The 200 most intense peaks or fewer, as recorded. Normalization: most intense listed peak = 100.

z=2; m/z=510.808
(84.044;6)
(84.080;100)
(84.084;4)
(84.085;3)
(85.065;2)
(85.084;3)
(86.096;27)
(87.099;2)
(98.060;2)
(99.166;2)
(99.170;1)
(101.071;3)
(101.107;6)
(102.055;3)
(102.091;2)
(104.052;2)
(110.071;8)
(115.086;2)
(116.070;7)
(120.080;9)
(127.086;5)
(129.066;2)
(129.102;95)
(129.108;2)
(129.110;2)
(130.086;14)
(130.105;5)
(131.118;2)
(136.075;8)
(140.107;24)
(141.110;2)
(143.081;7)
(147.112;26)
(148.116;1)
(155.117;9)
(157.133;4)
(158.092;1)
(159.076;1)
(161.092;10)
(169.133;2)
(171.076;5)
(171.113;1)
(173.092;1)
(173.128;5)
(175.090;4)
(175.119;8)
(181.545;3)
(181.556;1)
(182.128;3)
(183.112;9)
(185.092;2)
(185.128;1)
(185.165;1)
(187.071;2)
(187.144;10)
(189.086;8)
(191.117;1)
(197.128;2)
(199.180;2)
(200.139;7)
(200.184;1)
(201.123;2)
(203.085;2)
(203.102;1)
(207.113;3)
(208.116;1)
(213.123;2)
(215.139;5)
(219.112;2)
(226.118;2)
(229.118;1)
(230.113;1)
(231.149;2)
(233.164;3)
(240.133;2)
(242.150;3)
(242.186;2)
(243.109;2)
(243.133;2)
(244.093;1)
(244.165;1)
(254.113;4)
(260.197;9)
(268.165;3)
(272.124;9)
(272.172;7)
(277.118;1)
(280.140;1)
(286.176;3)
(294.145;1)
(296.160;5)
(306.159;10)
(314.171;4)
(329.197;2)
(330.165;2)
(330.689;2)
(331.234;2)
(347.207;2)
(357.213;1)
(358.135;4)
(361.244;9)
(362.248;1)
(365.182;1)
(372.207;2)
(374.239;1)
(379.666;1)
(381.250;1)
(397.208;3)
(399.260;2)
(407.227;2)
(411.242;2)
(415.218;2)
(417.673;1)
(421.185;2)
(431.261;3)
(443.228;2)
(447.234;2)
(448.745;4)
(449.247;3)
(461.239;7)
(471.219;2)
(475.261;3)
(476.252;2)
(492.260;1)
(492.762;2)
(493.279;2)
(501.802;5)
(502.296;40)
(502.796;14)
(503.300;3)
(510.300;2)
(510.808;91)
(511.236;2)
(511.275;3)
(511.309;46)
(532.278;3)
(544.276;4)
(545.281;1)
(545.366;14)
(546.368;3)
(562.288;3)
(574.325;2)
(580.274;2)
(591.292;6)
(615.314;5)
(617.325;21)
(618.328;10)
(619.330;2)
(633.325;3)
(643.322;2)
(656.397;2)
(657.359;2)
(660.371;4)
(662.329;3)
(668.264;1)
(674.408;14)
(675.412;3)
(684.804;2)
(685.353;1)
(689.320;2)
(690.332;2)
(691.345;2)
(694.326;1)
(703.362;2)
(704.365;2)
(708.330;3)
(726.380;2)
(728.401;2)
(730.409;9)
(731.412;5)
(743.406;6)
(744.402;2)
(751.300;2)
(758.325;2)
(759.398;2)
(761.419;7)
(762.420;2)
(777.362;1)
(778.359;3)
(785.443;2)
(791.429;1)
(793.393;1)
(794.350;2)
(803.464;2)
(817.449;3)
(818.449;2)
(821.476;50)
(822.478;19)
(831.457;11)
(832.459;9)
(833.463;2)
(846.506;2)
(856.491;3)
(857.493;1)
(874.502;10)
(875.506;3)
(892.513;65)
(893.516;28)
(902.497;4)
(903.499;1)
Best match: KLDFEKIK
Certainty: 90%
Runners-up: none in contention
Modifications: none | Calculated mass: 1019.6015 Da | Share of listed intensity explained: 50% | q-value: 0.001 | Species: Homo sapiens
Annotated peaks:
m/z 147.112: y1
m/z 260.197: y2
m/z 892.513: y7
m/z 242.186: b2
m/z 357.213: b3
m/z 633.325: b5
m/z 761.419: b6
m/z 874.502: b7
m/z 129.102: y1-18
m/z 130.086: y1-17
m/z 615.314: b5-18
m/z 743.406: b6-18
m/z 372.207: b6-18(2+)
m/z 856.491: b7-18
m/z 101.107: a1
m/z 846.506: a7
m/z 501.802: precursor-18(2+)
m/z 502.296: precursor-17(2+)
m/z 510.808: precursor(2+)
m/z 84.044: imm(E-18)
m/z 84.080: imm(K-17)
m/z 86.096: imm(L/I)
m/z 102.055: imm(E)
m/z 120.080: imm(F)
m/z 87.099: imm(L/I) iso1
m/z 148.116: y1 iso1
m/z 502.796: precursor-17(2+) iso1
m/z 503.300: precursor-17(2+) iso2
m/z 511.309: precursor(2+) iso1
m/z 762.420: b6 iso1
m/z 857.493: b7-18 iso1
m/z 875.506: b7 iso1
m/z 893.516: y7 iso1

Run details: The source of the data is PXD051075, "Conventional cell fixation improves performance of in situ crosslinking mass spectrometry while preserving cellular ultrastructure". Species in the dataset: Escherichia coli and Homo sapiens. Sample details: strain: A549; material: cells; treatment: 4% formaldehyde fixation; dose: 1 mM labeling reagent; time: 30 min labeling; medium: Ham's F-12K with 10% FBS. Cleavage enzyme: trypsin. Fragmentation was carried out by HCD, with Orbitrap Eclipse as the instrument.